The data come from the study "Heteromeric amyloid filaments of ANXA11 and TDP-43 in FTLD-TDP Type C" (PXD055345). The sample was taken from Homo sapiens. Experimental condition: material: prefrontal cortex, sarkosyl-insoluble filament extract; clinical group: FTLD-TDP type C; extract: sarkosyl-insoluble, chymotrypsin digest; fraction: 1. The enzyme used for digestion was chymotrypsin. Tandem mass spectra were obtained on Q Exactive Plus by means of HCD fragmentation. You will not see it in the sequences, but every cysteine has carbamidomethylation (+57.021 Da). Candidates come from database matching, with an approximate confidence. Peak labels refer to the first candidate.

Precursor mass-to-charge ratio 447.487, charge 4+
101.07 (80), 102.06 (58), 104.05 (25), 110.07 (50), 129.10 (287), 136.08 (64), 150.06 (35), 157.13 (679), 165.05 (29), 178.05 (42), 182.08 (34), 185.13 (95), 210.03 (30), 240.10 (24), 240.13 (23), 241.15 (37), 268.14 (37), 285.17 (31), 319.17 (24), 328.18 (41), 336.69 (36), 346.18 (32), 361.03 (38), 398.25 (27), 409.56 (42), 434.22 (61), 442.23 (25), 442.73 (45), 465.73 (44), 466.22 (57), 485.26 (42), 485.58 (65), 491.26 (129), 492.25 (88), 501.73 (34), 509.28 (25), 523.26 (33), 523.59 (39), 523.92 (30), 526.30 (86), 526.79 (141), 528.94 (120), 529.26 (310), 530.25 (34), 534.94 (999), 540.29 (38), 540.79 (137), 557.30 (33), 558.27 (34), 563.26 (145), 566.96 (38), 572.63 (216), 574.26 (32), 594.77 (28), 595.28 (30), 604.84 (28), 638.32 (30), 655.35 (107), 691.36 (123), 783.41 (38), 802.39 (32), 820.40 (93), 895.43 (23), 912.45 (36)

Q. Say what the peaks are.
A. 101.07 -> imm(Q), 102.06 -> imm(E), 104.05 -> imm(M), 150.06 -> y1, 157.13 -> a2, 185.13 -> b2, 285.17 -> int(QR), 346.18 -> y5++, 398.25 -> int(IQR), 434.22 -> y3, 465.73 -> y7-H2O++, 466.22 -> y7-NH3++, 492.25 -> y11+++, 530.25 -> y8-H2O++, 534.94 -> y12+++, 563.26 -> y4, 572.63 -> y13+++, 594.77 -> y9-NH3++, 691.36 -> y5, 802.39 -> y6-H2O, 820.40 -> y6

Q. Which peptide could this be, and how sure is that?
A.
- AIQRLQEQEKERQM, 99%